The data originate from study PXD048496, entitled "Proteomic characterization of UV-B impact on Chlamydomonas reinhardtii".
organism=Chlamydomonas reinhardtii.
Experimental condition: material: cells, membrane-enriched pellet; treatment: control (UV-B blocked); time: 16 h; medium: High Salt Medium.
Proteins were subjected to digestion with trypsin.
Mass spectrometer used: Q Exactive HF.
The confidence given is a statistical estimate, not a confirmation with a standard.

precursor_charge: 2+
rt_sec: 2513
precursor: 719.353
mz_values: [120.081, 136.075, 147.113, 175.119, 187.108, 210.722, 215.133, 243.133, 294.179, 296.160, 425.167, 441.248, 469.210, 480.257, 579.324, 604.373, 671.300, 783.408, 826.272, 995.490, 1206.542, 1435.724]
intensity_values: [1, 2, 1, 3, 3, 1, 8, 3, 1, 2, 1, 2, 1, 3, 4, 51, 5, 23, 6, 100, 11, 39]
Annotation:
| m/z | ion |
|---|---|
| 175.119 | y1 |
| 480.257 | y4 |
| 579.324 | y5 |
| 783.408 | y7 |
| 995.490 | y9 |
| 243.133 | b2 |
| 296.160 | b3-18 |
| 120.081 | immonium F |
| 136.075 | immonium Y |
Suggested sequence: ELAEPDGFVAAYR
Posterior probability: 99%
Other candidates: nothing close
PTMs: none
Molecular formula: C65H96N16O21
Monoisotopic mass: 1436.6936 Da
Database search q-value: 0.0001
Order taken from the database: E1-L2, A3-E4, P5-D6, G7-F8, A10-Y12